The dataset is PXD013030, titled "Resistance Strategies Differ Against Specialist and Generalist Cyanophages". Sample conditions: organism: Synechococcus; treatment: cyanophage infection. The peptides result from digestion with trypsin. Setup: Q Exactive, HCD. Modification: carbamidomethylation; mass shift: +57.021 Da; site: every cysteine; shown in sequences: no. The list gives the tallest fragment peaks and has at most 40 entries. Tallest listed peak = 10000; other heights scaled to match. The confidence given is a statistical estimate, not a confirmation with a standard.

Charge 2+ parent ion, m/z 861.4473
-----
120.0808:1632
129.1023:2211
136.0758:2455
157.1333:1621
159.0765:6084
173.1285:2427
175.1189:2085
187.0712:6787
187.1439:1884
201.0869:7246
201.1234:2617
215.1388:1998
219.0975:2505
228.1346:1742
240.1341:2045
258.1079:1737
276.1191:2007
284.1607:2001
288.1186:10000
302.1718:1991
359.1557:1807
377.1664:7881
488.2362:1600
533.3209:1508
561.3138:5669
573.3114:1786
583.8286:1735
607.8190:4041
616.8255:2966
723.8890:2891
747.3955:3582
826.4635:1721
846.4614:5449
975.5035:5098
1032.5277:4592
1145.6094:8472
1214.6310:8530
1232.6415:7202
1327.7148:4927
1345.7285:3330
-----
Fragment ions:
ion	m/z
y2+ +EA	219.0975
y3+ +G	276.1191
y4+ +T	377.1664
b3+ +GVA	228.1346
b6+ +PHV	561.3138
b7+ +W	747.3955
b8+ +V	846.4614
b9+ +E	975.5035
b10+ +G	1032.5277
b11+ +L	1145.6094
b11++	573.3114
b12+ +S	1232.6415
b12++	616.8255
b13+ +I	1345.7285
b14++ +T	723.8890
y2-H2O+	201.0869
y3-H2O+	258.1079
y4-H2O+	359.1557
b12-H2O+	1214.6310
b12-H2O++	607.8190
b13-H2O+	1327.7148
a2+	129.1023
a6+	533.3209
int. TG	159.0765
int. LS-CO	173.1285
int. EG	187.0712
int. IT-CO	187.1439
int. LS	201.1234
int. IT	215.1388
int. SIT-H2O	284.1607
int. TGE	288.1186
int. SIT	302.1718
Best hit: GVAPHVWVEGLSITGEA (99%)
Modifications: none
Monoisotopic mass: 1720.8784 Da
Precursor error: +0.9 ppm
Bond coverage: 11 of 16
Measured neutral mass: 1720.880 Da
Residues whose order the peaks leave open: G1-A3, P4-V6, E16-A17